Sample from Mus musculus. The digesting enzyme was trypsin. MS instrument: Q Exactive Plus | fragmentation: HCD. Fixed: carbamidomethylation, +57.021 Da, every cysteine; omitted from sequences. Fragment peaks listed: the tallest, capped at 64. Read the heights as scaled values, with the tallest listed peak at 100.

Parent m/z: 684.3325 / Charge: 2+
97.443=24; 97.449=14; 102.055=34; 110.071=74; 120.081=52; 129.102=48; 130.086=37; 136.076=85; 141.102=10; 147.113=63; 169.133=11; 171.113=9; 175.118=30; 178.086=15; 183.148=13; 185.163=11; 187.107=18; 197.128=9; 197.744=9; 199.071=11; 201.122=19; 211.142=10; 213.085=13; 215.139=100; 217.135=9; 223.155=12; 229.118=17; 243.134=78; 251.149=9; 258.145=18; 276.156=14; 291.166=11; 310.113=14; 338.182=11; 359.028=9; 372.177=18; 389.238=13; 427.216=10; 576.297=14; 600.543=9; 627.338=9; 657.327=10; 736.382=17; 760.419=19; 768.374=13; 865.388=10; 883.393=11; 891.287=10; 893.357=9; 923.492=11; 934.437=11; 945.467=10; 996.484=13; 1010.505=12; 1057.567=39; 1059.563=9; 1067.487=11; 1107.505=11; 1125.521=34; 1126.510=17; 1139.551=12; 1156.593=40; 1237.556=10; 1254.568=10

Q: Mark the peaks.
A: y1 147.113 | y2 276.156 | y3 389.238 | y6 768.374 | y7 883.393 | y8 996.484 | y9 1125.521 | y10 1254.568 | b2 243.134 | b3 372.177 | y1-H2O 129.102 | y1-NH3 130.086 | y2-H2O 258.145 | y7-H2O 865.388 | y9-H2O 1107.505 | y10-NH3 1237.556 | a2 215.139 | internal-LD-CO 201.122 | internal-LD 229.118 | imm(E) 102.055 | imm(Y) 136.076

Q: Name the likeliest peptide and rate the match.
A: LEELDESYIEK (high)

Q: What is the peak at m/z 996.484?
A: The m/z 996.484 peak is y8, meaning the last 8 residues (LDESYIEK), charge 1+.

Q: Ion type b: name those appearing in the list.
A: b2 and b3.